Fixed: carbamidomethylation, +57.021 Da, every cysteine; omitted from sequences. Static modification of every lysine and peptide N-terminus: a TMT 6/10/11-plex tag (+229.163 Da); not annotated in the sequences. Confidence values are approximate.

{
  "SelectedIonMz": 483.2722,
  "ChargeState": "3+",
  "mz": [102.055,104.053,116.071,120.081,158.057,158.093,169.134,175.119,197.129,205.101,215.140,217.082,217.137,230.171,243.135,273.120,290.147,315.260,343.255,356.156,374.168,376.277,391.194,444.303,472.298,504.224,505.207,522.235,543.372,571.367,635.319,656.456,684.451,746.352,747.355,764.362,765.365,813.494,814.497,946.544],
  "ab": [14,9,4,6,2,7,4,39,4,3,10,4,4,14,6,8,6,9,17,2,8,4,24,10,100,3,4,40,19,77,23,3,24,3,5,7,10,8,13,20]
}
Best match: IEVIEIMTDR (confidence 0.99)
Modified residues: only the fixed ones; Elemental formula: C60[13C]4H111N14[15N]O20S; Calculated mass: 1446.7955 Da; Precursor error: -0.5 ppm; Intensity explained: 86%; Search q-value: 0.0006; Order not fixed by the main ion series: none
Ion assignments: 175.119: y1, 290.147: y2, 391.194: y3, 522.235: y4, 635.319: y5, 764.362: y6, 343.255: b1, 472.298: b2, 571.367: b3, 684.451: b4, 813.494: b5, 158.093: y1-NH3, 273.120: y2-NH3, 374.168: y3-NH3, 504.224: y4-H2O, 505.207: y4-NH3, 746.352: y6-H2O, 315.260: a1, 444.303: a2, 543.372: a3, 656.456: a4, 215.140: internal IE-CO, 217.082: internal TD, 243.135: internal IE, 102.055: Imm-E, 104.053: Imm-M, 230.171: intact tag

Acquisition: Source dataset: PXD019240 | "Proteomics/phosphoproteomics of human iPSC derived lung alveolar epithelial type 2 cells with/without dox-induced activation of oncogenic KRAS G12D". Species: Homo sapiens. Sample details: strain: iPSC line with NKX2-1 GFP and SFTPC tdTomato reporters; material: iPSC-derived alveolar epithelial type 2 cells; genotype: doxycycline-inducible KRAS G12D in AAVS1; extract: whole proteome; tmt mix: doxycycline vs vehicle. The proteins underwent trypsin digestion. Instrument | Q Exactive HF-X. These are deconvoluted peaks, so an ion of higher charge, the precursor included, can appear at its 1+ m/z.